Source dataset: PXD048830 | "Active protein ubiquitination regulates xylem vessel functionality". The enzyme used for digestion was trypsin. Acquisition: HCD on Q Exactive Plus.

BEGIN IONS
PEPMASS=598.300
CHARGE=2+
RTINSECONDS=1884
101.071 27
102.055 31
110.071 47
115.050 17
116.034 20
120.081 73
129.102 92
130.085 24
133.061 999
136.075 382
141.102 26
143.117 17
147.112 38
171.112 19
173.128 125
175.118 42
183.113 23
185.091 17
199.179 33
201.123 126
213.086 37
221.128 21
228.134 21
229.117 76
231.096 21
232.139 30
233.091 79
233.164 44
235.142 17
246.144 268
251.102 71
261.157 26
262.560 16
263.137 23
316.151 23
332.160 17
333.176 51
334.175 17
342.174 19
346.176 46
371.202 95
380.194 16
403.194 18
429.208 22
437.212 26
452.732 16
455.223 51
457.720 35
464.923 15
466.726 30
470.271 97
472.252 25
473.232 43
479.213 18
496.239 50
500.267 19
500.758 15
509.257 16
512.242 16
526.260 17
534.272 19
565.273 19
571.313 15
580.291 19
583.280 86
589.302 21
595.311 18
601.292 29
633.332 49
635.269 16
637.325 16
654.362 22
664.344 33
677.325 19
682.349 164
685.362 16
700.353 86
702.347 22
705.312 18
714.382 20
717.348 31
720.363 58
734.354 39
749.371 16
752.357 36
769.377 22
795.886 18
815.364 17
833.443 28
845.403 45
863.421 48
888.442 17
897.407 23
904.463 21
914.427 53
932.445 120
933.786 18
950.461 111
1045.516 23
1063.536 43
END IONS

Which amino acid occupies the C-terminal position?
N, asparagine.

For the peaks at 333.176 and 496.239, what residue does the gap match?
With a residue mass of 163.063, tyrosine (Y) matches the gap of 163.063.

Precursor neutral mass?
1194.585 Da, obtained as 2 × (m/z − 1.00728).

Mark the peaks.
133.061 y1 | 246.144 y2 | 333.176 y3 | 496.239 y4 | 595.311 y5 | 231.096 b2 | 473.232 b3 | 601.292 b5 | 700.353 b6 | 863.421 b7 | 950.461 b8 | 1063.536 b9 | 115.050 y1-H2O | 116.034 y1-NH3 | 228.134 y2-H2O | 229.117 y2-NH3 | 316.151 y3-NH3 | 479.213 y4-NH3 | 213.086 b2-H2O | 455.223 b3-H2O | 512.242 b4-H2O | 583.280 b5-H2O | 682.349 b6-H2O | 342.174 b6-NH3++ | 845.403 b7-H2O | 932.445 b8-H2O | 466.726 b8-H2O++ | 1045.516 b9-H2O | 102.055 a1 | 589.302 precursor-H2O++ | 143.117 internal AV-CO | 171.112 internal AV | 173.128 internal SL-CO | 183.113 internal SL-H2O | 201.123 internal SL | 233.091 internal YS-H2O | 235.142 internal VY-CO | 251.102 internal YS | 263.137 internal VY | 334.175 internal AVY | 371.202 internal K(gg)GA | 470.271 internal K(gg)GAV | 472.252 internal TK(gg)GA | 136.075 Imm-Y

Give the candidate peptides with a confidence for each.
ETK(gg)GAVYSLN - 99%

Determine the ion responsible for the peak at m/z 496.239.
The ion observed at m/z 496.239 is y4. It represents the last 4 residues (YSLN), charge 1+.

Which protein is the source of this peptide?
DNA damage-binding protein 1a (DDB1A, Q9M0V3), residues 820 to 829; it is shared, with other genes numbering 4.

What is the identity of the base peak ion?
The peak at m/z 133.061 comes from y1, that is, the last residue (N), charge 1+.

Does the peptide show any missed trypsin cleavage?
It has none.